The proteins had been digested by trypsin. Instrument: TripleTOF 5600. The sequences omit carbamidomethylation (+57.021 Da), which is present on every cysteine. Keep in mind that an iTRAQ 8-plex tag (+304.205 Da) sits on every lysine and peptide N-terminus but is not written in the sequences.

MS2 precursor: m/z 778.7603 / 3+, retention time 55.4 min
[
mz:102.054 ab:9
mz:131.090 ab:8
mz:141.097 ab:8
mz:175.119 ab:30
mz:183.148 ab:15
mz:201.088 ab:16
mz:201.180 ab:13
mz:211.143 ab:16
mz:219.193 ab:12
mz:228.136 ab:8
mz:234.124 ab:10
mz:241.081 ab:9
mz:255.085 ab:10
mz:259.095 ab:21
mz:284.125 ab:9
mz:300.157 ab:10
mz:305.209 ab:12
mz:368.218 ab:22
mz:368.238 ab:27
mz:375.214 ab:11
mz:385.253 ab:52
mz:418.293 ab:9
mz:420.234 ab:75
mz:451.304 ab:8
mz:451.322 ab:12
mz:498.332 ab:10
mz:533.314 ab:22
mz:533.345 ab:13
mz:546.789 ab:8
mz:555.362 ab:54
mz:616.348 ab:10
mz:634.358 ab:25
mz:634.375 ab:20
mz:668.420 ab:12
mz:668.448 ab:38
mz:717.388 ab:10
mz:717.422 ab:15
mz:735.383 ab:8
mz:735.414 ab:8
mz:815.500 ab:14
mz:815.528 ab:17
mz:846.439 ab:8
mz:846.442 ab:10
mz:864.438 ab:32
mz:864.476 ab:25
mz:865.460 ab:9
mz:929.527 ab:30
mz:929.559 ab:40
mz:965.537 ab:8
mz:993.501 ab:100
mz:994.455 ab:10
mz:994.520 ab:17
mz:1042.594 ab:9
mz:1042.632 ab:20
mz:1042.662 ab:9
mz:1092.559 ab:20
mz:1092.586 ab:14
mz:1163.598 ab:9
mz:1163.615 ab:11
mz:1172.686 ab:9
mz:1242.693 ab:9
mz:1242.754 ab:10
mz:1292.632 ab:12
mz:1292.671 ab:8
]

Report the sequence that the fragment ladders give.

With m/z 778.7603 and charge 3+, the precursor has a neutral mass of 2333.259 Da.

Starting from water plus a proton (19.018), the y series reads from the C-terminus:
y1 175.119: +156.101 = R
y3 385.253: +210.134 = possibly L/I + P (order not shown)
y4 498.332: +113.079 = L/I
y5 555.362: +57.030 = G
y6 668.448: +113.086 = L/I
y7 815.500: +147.052 = F
y8 929.559: +114.059 = N
y9 1042.632: +113.073 = L/I
End of the y ladder to MH+: 1291.63 = an unresolved gap

b ladder (N-terminus first), start = proton (1.007):
b1 420.234: +419.227 = D with the terminal +304.21
b2 533.314: +113.080 = L/I
b3 634.375: +101.061 = T
b4 735.414: +101.039 = T
b5 864.476: +129.062 = E
b6 993.501: +129.025 = E
b7 1092.586: +99.085 = V
b8 1163.615: +71.029 = A
b9 1292.671: +129.056 = E

Result: DLTTEEVAELNFLGL(210.134 Da)R, incomplete where a mass is shown. I and L are not distinguished.

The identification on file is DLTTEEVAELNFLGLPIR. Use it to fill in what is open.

- PI: calculated 210.137, observed 210.134
The whole peptide comes to 2333.279 Da, against 2333.259 measured.

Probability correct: 0.99
What each peak is:
175.119 → y1
385.253 → y3
498.332 → y4
555.362 → y5
668.448 → y6
815.500 → y7
929.559 → y8
1042.632 → y9
420.234 → b1
533.314 → b2
634.375 → b3
735.414 → b4
864.476 → b5
993.501 → b6
1092.586 → b7
1163.615 → b8
1292.671 → b9
717.422 → b4-H2O
846.442 → b5-H2O
183.148 → internal-LP-CO
201.088 → internal-AE
211.143 → internal-LP
228.136 → internal-LN
300.157 → internal-EVA
102.054 → Imm-E
305.209 → intact tag